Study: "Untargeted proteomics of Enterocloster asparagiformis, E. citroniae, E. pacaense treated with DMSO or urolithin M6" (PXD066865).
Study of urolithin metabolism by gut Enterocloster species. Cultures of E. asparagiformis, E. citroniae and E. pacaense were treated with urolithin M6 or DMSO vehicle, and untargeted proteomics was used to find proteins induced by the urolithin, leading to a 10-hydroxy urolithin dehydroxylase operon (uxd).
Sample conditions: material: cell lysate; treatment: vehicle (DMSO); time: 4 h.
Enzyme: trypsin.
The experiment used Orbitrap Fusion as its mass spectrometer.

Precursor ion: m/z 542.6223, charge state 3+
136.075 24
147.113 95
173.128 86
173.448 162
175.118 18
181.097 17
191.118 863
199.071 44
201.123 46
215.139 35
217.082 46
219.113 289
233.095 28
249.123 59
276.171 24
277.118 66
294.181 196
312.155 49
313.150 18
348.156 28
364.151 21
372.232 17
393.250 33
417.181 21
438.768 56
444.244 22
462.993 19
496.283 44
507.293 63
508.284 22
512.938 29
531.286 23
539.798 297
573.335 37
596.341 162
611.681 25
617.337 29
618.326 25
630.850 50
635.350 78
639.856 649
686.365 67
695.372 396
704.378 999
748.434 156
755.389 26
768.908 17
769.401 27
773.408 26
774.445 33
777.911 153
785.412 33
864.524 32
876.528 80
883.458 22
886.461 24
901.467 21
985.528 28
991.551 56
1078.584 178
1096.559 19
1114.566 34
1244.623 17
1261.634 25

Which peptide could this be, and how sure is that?
AFESLSDKLQNVFK
ID confidence: 99%
Other possibilities: none in contention

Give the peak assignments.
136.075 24 ?
147.113 95 y1
173.128 86 internal SL-CO
173.448 162 ?
175.118 18 ?
181.097 17 ?
191.118 863 a2
199.071 44 internal ES-H2O
201.123 46 internal SL
215.139 35 ?
217.082 46 internal ES
219.113 289 b2
233.095 28 ?
249.123 59 internal FE-CO
276.171 24 y2-H2O
277.118 66 internal FE
294.181 196 y2
312.155 49 ?
313.150 18 ?
348.156 28 b3
364.151 21 internal FES
372.232 17 ?
393.250 33 y3
417.181 21 b4-H2O
438.768 56 y7 2+
444.244 22 internal LSDK
462.993 19 ?
496.283 44 y8 2+
507.293 63 y4
508.284 22 ?
512.938 29 ?
531.286 23 y9-NH3 2+
539.798 297 y9 2+
573.335 37 ?
596.341 162 y10 2+
611.681 25 ?
617.337 29 ?
618.326 25 y5-NH3
630.850 50 y11-H2O 2+
635.350 78 y5
639.856 649 y11 2+
686.365 67 ?
695.372 396 y12-H2O 2+
704.378 999 y12 2+
748.434 156 y6
755.389 26 ?
768.908 17 y13-H2O 2+
769.401 27 y13-NH3 2+
773.408 26 ?
774.445 33 ?
777.911 153 y13 2+
785.412 33 ?
864.524 32 ?
876.528 80 y7
883.458 22 ?
886.461 24 ?
901.467 21 ?
985.528 28 ?
991.551 56 y8
1078.584 178 y9
1096.559 19 ?
1114.566 34 ?
1244.623 17 ?
1261.634 25 ?

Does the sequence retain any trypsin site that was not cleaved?
1 left uncut: after K8.

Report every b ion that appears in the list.
b2 and b3.

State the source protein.
Signal recognition particle protein (ffh, A0A3E2VH79, Enterocloster citroniae), residues 2 to 15; it is shared, with other genes numbering 1.

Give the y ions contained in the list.
y1, y2, y3, y4, y5, y6, y7, y8, y9, y10, y11, y12 and y13.